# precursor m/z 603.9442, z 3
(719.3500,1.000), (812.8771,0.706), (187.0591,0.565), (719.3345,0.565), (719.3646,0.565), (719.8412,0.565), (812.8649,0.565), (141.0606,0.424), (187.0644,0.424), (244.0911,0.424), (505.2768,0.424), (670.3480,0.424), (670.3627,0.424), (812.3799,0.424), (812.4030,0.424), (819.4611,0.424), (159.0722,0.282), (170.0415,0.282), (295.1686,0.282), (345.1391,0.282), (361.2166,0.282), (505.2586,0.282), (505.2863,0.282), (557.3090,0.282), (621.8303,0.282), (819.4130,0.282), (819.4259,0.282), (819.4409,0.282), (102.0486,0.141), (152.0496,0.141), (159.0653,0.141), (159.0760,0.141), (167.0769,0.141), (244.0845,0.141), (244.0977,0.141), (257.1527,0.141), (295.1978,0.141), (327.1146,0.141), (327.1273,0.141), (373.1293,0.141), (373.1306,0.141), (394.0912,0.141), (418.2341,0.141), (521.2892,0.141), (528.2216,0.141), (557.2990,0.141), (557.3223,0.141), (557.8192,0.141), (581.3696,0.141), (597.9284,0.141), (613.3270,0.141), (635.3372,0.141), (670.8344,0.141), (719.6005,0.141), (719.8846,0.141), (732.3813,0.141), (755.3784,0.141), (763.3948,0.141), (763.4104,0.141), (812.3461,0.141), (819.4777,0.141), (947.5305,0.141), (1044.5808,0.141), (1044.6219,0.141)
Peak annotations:
- 361.2166: y3
- 418.2341: y4
- 505.2768: y5
- 732.3813: y7
- 819.4259: y8
- 947.5305: y9
- 1044.5808: y10
- 719.3345: y13^2
- 812.3799: y15^2
- 244.0911: b3
- 373.1306: b4
- 557.3090: y11-H3PO4^2
- 621.8303: y12-H3PO4^2
- 670.3480: y13-H3PO4^2
- 763.3948: y15-H3PO4^2
- 159.0760: a2
- 345.1391: a4
- 597.9284: precursor-H2O^3
- 812.8771: y15^2 iso1
First choice: GEGEPES[+79.9663]PKSNISGSVR, 0.99
Chemical formula: C70H117N22O32P
Calculated monoisotopic mass: 1808.7942 Da
Error: +9.2 ppm
Explained intensity: 33%
Backbone bonds with an ion: 10 of 16
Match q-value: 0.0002
Neutral mass: 1808.811 Da
Residues the ladder does not order: G1-E2, P5-S7, N11-I12, S15-R17

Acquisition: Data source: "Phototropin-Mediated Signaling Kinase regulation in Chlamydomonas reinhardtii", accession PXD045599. Sample origin: Chlamydomonas reinhardtii. The protease used was trypsin. The mass spectrometer used for acquisition was TripleTOF 5600.